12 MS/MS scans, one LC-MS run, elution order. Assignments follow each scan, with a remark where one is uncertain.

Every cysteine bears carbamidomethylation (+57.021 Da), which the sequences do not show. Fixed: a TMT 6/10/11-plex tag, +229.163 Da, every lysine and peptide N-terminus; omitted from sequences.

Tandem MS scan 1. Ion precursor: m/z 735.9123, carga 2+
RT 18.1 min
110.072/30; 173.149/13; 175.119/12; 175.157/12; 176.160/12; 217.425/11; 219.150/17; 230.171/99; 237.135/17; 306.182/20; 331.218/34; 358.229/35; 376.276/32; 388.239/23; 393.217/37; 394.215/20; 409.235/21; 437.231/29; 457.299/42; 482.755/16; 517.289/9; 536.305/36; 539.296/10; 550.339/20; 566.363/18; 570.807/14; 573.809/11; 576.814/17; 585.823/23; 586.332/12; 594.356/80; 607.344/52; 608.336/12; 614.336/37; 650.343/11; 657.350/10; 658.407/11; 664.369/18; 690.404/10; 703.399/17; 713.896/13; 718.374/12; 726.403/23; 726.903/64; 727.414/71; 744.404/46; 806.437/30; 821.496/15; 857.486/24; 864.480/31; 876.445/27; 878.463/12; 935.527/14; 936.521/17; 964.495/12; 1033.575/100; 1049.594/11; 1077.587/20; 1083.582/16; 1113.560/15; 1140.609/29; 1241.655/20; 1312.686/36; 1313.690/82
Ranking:
1) TGPELHACK	0.99
Error: +2.3 ppm
Bond coverage: 7 of 8
Cleavage: one end was not made by the enzyme
Peak annotations: 230.171 tag ion, 727.414 b5, 726.903 precursor-H2O(2+), 607.344 y3, 744.404 y4, 457.299 a3, 614.336 b4, 536.305 y2, 331.218 b1, 376.276 y1, 864.480 b6, 110.072 Imm-H, 1140.609 y8, 857.486 y5, 388.239 b2, 1083.582 y7, 570.807 y8(2+)

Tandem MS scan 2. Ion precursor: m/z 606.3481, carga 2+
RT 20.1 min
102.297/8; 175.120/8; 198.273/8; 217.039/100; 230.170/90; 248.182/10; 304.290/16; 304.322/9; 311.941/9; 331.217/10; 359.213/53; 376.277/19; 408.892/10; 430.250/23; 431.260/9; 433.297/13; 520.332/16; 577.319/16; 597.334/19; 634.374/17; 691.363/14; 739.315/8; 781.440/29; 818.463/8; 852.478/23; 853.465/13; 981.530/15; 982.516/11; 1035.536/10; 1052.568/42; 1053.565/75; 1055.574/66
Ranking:
1) EAFNSGK at M+1	0.99
Bond coverage: 6 of 6
Peak annotations: 230.170 tag ion, 359.213 b1, 781.440 y5, 852.478 y6, 430.250 b2, 376.277 y1, 597.334 precursor-NH3(2+), 634.374 y4, 577.319 b3, 520.332 y3, 691.363 b4, 433.297 y2, 331.217 a1

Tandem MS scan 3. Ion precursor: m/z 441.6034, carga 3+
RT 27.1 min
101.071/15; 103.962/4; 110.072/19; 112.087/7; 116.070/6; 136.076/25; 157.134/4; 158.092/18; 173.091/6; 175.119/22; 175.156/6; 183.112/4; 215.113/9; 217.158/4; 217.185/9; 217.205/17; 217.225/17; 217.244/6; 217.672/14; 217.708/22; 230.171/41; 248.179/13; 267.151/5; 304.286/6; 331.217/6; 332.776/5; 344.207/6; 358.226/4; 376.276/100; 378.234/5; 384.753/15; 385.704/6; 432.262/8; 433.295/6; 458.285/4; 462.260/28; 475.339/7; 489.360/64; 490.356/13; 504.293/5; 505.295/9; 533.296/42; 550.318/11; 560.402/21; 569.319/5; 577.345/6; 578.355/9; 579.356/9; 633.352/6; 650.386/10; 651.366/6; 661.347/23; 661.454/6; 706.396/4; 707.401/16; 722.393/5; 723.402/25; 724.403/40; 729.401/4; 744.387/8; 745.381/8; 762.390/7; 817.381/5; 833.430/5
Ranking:
1) TMAQTAIK at M+1	0.99
Bond coverage: 7 of 7
Peak annotations: 376.276 y1, 489.360 y2, 533.296 b3, 230.171 tag ion, 462.260 b2, 661.347 b4, 560.402 y3, 101.071 Imm-Q, 505.295 a3, 745.381 b5-NH3, 744.387 b5-H2O, 762.390 b5, 661.454 y4, 331.217 b1, 833.430 b6

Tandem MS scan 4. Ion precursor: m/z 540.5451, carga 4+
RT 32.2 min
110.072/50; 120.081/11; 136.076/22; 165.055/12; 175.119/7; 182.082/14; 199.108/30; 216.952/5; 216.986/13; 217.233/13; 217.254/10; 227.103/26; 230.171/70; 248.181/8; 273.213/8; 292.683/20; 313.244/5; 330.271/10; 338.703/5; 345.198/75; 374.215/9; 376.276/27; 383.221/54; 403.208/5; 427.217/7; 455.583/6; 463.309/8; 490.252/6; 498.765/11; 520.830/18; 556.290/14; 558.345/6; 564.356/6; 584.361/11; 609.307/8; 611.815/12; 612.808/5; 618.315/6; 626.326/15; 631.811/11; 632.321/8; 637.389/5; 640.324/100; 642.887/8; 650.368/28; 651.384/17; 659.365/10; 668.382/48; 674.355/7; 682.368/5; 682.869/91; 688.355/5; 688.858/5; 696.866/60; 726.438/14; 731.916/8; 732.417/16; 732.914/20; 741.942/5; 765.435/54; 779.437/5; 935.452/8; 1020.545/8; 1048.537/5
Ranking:
1) DPNHFRPEGLPEKY at M+2	0.99
Bond coverage: 9 of 13
Peak annotations: 640.324 b9(2+), 345.198 b1, 230.171 tag ion, 696.866 b10(2+), 765.435 y4, 383.221 y4(2+), 110.072 Imm-H, 668.382 y3, 199.108 internal PE-CO, 650.368 y3-H2O, 227.103 internal PE, 136.076 Imm-Y, 732.914 y10(2+), 182.082 y1, 556.290 b3, 611.815 b8(2+), 120.081 Imm-F, 498.765 b6(2+), 631.811 b9-NH3(2+), 584.361 internal PEK, 374.215 y4-H2O(2+), 427.217 b9(3+), 490.252 b6-NH3(2+), 688.858 b10-NH3(2+) iso1, 688.355 b10-NH3(2+)

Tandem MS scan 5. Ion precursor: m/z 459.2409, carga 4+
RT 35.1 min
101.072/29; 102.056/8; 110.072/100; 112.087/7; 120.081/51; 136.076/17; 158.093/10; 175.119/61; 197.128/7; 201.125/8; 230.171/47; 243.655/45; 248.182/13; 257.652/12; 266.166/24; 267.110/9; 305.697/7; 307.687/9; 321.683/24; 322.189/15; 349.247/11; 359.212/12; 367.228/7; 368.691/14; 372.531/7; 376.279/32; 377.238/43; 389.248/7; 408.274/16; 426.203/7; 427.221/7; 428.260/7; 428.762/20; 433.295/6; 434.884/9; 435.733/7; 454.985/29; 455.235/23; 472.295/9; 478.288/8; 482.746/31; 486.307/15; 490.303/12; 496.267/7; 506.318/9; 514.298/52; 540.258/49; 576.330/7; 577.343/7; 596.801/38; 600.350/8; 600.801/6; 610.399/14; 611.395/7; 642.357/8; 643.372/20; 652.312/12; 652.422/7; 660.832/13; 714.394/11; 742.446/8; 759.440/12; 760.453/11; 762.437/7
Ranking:
1) FHQLDIDNPQSIR + a sodium ion in place of a proton (+21.982 Da) (site open)	0.90
Peak annotations: 110.072 Imm-H, 175.119 y1, 514.298 b2, 120.081 Imm-F, 540.258 y9(2+), 230.171 tag ion, 377.238 b1, 596.801 y10(2+), 482.746 y8(2+), 454.985 precursor-NH3(4+), 101.072 Imm-Q, 321.683 b3(2+), 455.235 precursor-NH3(4+) iso1, 486.307 a2, 660.832 y11(2+), 257.652 b2(2+), 652.312 y11-NH3(2+), 349.247 a1, 714.394 y6, 158.093 y1-NH3, 600.350 y5, 201.125 internal SI, 642.357 b3, 112.087 Imm-R-NH3, 435.733 b5(2+), 427.221 b5-NH3(2+), 426.203 y7(2+)

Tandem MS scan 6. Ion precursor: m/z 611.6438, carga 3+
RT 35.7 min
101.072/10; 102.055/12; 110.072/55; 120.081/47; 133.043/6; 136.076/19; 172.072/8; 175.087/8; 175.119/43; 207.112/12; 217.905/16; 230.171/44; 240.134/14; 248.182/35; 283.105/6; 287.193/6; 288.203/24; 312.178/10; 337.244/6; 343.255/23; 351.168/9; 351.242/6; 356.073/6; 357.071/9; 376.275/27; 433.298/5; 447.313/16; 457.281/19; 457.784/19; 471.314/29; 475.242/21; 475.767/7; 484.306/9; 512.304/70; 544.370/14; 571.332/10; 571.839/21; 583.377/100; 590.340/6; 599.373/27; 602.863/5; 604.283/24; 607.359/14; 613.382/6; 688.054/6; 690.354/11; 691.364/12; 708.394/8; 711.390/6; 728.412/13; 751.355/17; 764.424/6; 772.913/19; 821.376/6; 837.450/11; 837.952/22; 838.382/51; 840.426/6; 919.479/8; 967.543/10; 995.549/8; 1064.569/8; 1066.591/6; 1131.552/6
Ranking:
1) LQQED[-18.0106]GISFEYHR	0.85
Error: +2.2 ppm
Bond coverage: 10 of 12
Peak annotations: 110.072 Imm-H, 838.382 y6, 120.081 Imm-F, 230.171 tag ion, 175.119 y1, 471.314 b2, 599.373 b3, 604.283 y4, 343.255 b1, 475.242 y3, 136.076 Imm-Y, 751.355 y5, 728.412 b4, 102.055 Imm-E, 312.178 y2, 101.072 Imm-Q, 1064.569 b8-H2O, 711.390 b4-NH3

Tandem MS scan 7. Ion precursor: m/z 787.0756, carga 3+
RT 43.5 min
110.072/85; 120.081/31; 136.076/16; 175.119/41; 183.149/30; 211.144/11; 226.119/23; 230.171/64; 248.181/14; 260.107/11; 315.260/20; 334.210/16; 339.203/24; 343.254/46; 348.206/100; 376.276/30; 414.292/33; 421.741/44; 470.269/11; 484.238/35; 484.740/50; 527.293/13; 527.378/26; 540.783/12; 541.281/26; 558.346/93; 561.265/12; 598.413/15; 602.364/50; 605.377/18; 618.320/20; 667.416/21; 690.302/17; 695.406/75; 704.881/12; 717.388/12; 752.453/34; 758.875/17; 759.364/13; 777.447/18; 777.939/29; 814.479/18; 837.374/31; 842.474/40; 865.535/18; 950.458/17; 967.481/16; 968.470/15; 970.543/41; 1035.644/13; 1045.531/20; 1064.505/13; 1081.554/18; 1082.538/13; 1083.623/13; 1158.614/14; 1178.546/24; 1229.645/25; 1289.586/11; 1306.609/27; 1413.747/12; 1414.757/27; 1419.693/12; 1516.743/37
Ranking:
1) GVTAHFPIQNNLFEEQER at M+1	0.99
Bond coverage: 12 of 17
Peak annotations: 348.206 b5(2+), 558.346 b4, 110.072 Imm-H, 695.406 b5, 230.171 tag ion, 421.741 b6(2+), 175.119 y1, 842.474 b6, 1516.743 y12, 837.374 y6, 120.081 Imm-F, 183.149 internal PI-CO, 1306.609 y10, 1178.546 y9, 339.203 b5-H2O(2+), 814.479 a6, 950.458 y7, 758.875 y12(2+), 690.302 y5, 1064.505 y8, 1419.693 y11, 561.265 y4, 704.881 b11(2+), 1289.586 y10-NH3, 211.144 internal PI, 470.269 b7(2+)

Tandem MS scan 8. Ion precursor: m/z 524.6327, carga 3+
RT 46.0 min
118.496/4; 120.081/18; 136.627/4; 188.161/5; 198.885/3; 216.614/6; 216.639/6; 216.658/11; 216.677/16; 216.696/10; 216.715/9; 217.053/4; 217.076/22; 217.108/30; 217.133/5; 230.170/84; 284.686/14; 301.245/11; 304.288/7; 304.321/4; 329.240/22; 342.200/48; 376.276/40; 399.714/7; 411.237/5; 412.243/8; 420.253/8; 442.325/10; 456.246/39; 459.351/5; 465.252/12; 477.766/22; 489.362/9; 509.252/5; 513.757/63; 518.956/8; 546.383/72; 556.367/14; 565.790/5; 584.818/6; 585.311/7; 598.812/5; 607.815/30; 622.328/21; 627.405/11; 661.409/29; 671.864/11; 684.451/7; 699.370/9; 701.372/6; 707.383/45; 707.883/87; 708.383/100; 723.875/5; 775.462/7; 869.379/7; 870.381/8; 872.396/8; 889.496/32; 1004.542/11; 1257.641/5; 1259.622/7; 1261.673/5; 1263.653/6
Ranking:
1) VINAFDDGLK, carrying a sodium ion in place of a proton (+21.982 Da) at an undetermined site	0.90
Peak annotations: 230.170 tag ion, 546.383 y3, 342.200 y4(2+), 376.276 y1, 889.496 b6, 329.240 b1, 622.328 y9(2+), 120.081 Imm-F, 556.367 b3, 301.245 a1, 627.405 b4, 442.325 b2, 489.362 y2, 518.956 precursor-NH3(3+), 399.714 y5(2+), 565.790 y8(2+)

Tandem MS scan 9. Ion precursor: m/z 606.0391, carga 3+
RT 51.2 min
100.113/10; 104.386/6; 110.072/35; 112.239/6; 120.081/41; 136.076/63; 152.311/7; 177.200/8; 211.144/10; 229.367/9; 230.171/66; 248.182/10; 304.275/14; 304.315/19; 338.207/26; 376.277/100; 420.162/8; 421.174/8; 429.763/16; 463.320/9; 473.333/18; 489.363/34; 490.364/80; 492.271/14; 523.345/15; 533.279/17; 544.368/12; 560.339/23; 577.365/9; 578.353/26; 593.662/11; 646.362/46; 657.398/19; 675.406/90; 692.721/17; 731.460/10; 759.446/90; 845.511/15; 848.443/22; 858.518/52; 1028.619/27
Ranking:
1) TSDLIVLGLPW[+15.9949]K	0.75
Peak annotations: 376.277 y1, 759.446 b5, 675.406 y3, 230.171 tag ion, 858.518 b6, 646.362 b4, 1028.619 b8, 578.353 y2, 338.207 y3(2+), 560.339 y2-H2O, 657.398 y3-H2O, 533.279 b3, 845.511 y5, 211.144 internal LP, 577.365 y8-NH3(2+)

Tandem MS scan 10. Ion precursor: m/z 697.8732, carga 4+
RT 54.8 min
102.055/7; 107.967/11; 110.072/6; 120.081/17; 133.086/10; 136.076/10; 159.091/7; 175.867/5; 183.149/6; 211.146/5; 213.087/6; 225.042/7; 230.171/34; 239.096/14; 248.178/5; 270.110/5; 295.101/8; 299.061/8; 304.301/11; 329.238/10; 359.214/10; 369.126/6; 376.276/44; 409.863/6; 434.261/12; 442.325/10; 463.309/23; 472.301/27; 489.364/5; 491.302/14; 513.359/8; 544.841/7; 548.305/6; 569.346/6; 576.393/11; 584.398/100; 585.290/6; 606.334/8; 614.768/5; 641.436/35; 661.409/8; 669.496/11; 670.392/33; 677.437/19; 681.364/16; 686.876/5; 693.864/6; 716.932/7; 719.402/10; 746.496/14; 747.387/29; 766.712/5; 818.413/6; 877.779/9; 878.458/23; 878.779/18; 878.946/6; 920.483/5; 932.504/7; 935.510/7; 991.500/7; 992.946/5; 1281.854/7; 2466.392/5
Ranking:
1) GFPTDATLDDIKEWLDDK + a sodium ion in place of a proton (+21.982 Da) (site open)	0.90
Peak annotations: 376.276 y1, 230.171 tag ion, 747.387 b5, 120.081 Imm-F, 681.364 y13(3+), 491.302 y2, 434.261 b2, 719.402 y4, 606.334 y3, 935.510 y11(2+), 102.055 Imm-E, 159.091 Imm-W, 818.413 b6, 878.946 y10(2+)

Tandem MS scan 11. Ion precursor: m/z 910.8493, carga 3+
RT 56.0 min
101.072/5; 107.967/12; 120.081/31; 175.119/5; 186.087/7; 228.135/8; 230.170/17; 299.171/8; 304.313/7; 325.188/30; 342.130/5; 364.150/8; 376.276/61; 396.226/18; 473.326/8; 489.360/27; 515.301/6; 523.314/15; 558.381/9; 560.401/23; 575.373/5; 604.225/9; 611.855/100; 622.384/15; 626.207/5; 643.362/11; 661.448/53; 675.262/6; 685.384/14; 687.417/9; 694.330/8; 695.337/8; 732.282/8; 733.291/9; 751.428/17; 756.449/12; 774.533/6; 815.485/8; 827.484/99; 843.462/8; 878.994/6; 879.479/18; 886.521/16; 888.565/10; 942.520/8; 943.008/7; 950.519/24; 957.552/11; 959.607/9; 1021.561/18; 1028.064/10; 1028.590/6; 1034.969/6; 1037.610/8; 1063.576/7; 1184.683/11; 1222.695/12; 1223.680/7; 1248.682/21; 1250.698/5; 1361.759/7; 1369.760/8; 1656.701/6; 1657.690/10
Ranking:
1) VAAGDLAPINAFIGGLAAQEVM[+15.9949]K	0.99
Error: +2.5 ppm
Bond coverage: 14 of 22
Cleavage: one end was not made by the enzyme
Peak annotations: 827.484 b7, 376.276 y1, 120.081 Imm-F, 325.188 internal PIN, 950.519 y6, 1248.682 y10, 879.479 y5, 396.226 internal APIN, 1021.561 y7, 751.428 y4, 230.170 tag ion, 886.521 y6-CH4SO, 523.314 y2, 622.384 y3, 756.449 b6, 1222.695 b11, 643.362 b5, 957.552 y7-CH4SO, 1184.683 y10-CH4SO, 558.381 y3-CH4SO, 1037.610 b9, 299.171 internal INA, 1369.760 b12, 228.135 internal IGG, 815.485 y5-CH4SO, 1361.759 y11, 101.072 Imm-Q

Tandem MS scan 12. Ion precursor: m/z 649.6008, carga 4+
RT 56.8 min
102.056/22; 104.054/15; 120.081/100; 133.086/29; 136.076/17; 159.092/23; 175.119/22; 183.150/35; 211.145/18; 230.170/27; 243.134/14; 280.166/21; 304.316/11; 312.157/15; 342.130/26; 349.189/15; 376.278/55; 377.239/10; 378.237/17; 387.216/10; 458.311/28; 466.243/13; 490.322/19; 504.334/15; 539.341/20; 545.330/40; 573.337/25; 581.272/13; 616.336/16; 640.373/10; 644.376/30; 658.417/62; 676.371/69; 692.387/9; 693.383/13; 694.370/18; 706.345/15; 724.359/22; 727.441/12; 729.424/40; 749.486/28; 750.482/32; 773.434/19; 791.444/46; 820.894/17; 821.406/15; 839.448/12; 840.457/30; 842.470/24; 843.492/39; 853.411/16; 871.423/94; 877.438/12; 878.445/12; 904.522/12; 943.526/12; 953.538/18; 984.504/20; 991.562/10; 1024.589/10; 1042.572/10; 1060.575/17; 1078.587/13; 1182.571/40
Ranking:
1) TPMGIILDALEQQEDSINK with a sodium ion in place of a proton (+21.982 Da) (unlocalised)	0.40
Peak annotations: 376.278 y1, 729.424 b5, 230.170 tag ion, 102.056 Imm-E, 490.322 y2, 820.894 y12(2+), 616.336 b4, 104.054 Imm-M, 877.438 y13(2+)

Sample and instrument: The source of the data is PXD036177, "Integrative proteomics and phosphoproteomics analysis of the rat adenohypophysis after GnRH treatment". Sampled organism(s): Rattus norvegicus. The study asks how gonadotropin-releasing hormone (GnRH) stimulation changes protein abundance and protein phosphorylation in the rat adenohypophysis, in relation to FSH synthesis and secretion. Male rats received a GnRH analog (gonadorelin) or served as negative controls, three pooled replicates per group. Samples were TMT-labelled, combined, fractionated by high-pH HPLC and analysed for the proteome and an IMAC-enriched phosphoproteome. The sample: material: adenohypophysis; multiplexed conditions: negative control and GnRH (gonadorelin) treated. Proteins were proteolysed with trypsin. Fragmentation by HCD; spectra measured on Q Exactive HF.